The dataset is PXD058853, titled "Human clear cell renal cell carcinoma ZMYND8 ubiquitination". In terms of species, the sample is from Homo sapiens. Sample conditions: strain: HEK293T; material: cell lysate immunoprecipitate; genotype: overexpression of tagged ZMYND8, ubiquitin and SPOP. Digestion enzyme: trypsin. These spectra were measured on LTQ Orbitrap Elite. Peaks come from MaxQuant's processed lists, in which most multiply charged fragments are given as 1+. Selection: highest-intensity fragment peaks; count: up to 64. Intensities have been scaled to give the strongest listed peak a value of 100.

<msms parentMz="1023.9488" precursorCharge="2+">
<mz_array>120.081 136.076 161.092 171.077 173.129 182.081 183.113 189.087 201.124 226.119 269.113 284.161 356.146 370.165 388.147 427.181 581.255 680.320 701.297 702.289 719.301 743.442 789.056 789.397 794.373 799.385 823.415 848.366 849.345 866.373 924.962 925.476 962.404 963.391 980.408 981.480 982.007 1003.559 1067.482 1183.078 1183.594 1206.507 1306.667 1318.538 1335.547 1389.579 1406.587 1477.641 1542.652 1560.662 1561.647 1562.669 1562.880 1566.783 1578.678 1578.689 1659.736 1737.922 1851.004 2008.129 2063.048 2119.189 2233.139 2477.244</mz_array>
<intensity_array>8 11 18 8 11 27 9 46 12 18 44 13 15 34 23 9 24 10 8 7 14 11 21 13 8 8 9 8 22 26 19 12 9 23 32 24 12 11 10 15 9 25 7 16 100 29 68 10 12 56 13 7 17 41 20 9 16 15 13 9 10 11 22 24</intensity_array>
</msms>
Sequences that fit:
- EGNSPSFFNPEEAATVTSY	99%
Modified residues: none; Calculated monoisotopic mass: 2045.8854 Da; Intensity explained: 64%; Backbone bonds with an ion: 12 of 18; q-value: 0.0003; Taxon: Homo sapiens; Neutral mass: 2045.883 Da; Peptide ends: one end was not made by the enzyme
Marked peaks:
imm(F) 120.08
imm(Y) 136.08
int. TS-CO 161.09
int. TS-H2O 171.08
int. TV-CO 173.13
y1 182.08
int. TV-H2O 183.11
int. TS 189.09
int. TV 201.12
y2 269.11
int. PEE 356.15
y3 370.17
b4 388.15
int. PEEA 427.18
b7-H2O 701.30
b7 719.30
b8-H2O 848.37
b8-NH3 849.35
b8 866.37
b9-H2O 962.40
b9-NH3 963.39
b9 980.41
y10 1067.48
b11 1206.51
b12-NH3 1318.54
b12 1335.55
b13-NH3 1389.58
b13 1406.59
b14 1477.64
b15-H2O 1560.66
b15-NH3 1561.65
b15 1578.68
y15 1659.74